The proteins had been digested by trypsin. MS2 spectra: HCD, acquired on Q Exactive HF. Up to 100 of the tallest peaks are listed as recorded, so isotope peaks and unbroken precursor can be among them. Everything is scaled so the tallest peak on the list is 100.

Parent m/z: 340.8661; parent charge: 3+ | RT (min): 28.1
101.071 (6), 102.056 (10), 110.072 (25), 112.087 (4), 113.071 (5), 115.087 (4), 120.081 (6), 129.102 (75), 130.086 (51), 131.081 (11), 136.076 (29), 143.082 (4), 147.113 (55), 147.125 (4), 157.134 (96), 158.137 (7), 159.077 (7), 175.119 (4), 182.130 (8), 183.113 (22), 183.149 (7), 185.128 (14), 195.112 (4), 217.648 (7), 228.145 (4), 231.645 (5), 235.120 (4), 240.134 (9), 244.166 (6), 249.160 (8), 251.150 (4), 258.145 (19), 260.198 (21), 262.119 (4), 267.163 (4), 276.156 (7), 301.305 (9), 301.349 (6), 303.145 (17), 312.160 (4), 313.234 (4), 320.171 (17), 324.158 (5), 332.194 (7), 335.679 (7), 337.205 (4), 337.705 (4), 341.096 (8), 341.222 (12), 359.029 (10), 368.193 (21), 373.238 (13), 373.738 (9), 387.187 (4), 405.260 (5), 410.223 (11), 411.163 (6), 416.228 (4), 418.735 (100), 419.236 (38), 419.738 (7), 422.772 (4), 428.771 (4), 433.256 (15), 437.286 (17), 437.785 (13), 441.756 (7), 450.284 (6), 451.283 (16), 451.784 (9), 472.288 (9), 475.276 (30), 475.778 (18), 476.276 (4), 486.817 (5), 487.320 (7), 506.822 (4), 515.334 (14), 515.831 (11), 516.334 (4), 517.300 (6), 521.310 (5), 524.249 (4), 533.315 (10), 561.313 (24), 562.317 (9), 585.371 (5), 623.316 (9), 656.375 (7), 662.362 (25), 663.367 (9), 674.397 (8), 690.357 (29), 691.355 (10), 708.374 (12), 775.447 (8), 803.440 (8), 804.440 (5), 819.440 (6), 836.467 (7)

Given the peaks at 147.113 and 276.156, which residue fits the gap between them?
A difference of 129.043 is observed; it matches glutamate (E), residue mass 129.043.

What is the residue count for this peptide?
The peptide is 8 residues long.

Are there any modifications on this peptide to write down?
No modification to report.

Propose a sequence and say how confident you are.
1. ALYRIQEK	0.98

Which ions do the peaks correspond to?
y6^2+: 418.735
a2: 157.134
y1-H2O: 129.102
y1: 147.113
y1-NH3: 130.086
y6^2+ isotope: 419.236
y7^2+: 475.276
imm(Y): 136.076
int YRIQ: 561.313
y2-H2O: 258.145
y7^2+ isotope: 475.778
int LYR: 433.256
b2: 185.128
y6-NH3^2+: 410.223
imm(E): 102.056
int YRIQ isotope: 562.317
y2: 276.156
y6^2+ 2nd isotope: 419.738
y6: 836.467
a2 isotope: 158.137
y5-NH3: 656.375
imm(Q): 101.071
y6-NH3: 819.440
y4: 517.300
y3-NH3: 387.187
y7^2+ 2nd isotope: 476.276
imm(R-NH3): 112.087
y5^2+: 337.205

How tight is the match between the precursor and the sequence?
Referenced to the computed m/z of 340.8661, the error is +0.1 ppm.

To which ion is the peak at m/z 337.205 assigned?
At m/z 337.205: y5^2+, corresponding to the last 5 residues (RIQEK), charge 2+.

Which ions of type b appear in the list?
b2.